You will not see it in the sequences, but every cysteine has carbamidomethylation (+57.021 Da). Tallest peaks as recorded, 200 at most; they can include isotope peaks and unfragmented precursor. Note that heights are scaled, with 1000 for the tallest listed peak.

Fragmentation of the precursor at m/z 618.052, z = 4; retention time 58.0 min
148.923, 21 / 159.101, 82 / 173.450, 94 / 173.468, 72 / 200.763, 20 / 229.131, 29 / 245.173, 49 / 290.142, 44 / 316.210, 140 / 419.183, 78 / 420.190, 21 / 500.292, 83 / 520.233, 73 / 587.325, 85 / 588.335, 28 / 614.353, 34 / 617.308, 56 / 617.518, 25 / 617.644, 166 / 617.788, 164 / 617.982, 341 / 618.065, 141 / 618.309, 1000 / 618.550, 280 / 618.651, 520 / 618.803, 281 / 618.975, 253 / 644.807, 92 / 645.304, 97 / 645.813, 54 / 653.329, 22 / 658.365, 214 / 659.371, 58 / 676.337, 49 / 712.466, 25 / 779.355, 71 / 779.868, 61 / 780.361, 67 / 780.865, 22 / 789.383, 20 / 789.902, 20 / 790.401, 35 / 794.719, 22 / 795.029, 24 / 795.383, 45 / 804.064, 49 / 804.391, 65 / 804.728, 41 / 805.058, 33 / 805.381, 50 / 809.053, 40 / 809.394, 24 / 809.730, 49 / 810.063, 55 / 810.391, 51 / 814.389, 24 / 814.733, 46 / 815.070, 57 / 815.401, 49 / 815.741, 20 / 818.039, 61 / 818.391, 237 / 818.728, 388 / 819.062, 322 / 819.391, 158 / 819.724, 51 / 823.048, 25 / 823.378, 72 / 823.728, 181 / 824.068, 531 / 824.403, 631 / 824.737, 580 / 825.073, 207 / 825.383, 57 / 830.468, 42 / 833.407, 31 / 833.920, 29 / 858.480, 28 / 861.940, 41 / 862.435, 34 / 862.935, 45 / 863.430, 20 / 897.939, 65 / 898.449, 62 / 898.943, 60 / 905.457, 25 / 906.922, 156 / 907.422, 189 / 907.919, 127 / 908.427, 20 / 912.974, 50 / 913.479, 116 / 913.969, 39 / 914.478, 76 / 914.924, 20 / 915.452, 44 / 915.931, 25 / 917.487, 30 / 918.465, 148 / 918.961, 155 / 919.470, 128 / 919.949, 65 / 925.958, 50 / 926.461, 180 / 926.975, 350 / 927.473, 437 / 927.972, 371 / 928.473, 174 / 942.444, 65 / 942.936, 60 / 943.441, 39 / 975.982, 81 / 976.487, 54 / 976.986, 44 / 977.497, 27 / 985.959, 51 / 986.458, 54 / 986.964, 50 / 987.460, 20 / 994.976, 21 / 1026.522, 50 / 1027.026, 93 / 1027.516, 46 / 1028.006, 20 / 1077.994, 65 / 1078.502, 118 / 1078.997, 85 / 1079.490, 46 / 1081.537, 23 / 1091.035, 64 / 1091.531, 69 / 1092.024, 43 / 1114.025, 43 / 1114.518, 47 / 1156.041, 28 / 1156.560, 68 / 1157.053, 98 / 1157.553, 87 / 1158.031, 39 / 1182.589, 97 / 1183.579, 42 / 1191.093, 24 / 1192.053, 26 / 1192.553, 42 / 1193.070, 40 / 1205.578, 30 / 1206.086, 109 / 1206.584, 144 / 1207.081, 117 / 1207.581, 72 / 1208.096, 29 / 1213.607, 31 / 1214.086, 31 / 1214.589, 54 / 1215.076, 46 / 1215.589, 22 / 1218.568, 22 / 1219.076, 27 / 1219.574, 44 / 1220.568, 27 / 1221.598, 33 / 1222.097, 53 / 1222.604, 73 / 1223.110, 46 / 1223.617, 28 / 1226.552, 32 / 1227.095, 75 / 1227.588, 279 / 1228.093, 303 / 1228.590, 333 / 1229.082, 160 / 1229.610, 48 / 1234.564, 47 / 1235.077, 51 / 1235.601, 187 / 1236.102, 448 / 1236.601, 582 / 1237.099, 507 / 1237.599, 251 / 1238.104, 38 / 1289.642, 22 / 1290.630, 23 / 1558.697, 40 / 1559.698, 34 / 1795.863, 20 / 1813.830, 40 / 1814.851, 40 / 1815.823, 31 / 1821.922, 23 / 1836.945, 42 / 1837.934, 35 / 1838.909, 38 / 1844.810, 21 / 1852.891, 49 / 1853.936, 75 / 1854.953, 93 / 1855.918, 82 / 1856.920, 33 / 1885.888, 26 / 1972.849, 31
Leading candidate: ARASPSASPADPGLPEGSERTEMR
ID confidence: near certain
Mods: none
Molecular formula: C100H165N33O38S
Matched intensity: 19%
Backbone bonds with an ion: 15 of 23
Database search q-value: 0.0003
Taxon: Mus musculus
Assignments:
  658.365 c7
  907.422 z17++ isotope
  823.728 parent+++
  906.922 z17++
  316.210 c3
  907.919 z17++ 2nd isotope
  1078.502 z21++ isotope
  913.479 c10
  1157.053 c23++ isotope
  1182.589 c13
  645.304 z11++ isotope
  1027.026 c21++ isotope
  644.807 z11++
  1157.553 c23++ 2nd isotope
  587.325 c6
  1078.997 z21++ 2nd isotope
  500.292 c5
  159.101 z1
  975.982 c20++
  419.183 z3
  914.478 c10 isotope
  520.233 z4
  779.355 z14++
  1091.531 c22++ isotope
  1156.560 c23++
  1077.994 z21++
  942.444 z18++
  897.939 c19++
  1091.035 c22++
  898.449 c19++ isotope
  898.943 c19++ 2nd isotope
  659.371 c7 isotope
  986.458 z19++ isotope
  976.487 c20++ isotope
  985.959 z19++
  1026.522 c21++
  986.964 z19++ 2nd isotope
  676.337 z5
  245.173 c2
  1079.490 z21++ 3rd isotope
  290.142 z2
  976.986 c20++ 2nd isotope
  1092.024 c22++ 2nd isotope
  790.401 c17++ isotope
  833.407 c18++
  977.497 c20++ 3rd isotope
  794.719 z23+++
  420.190 z3+H
  908.427 y7
  789.902 c17++
  987.460 z19++ 3rd isotope

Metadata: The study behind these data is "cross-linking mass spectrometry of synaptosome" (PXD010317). The sample is from Mus musculus. Sample conditions: run type: fraction series; strain: C57BL/6; material: cerebellum; extract: synaptosome fraction; treatment: DSSO cross-linking; fraction: SCX fraction 18. Cleavage enzyme: trypsin. Instrument: LTQ Orbitrap Elite, ETD.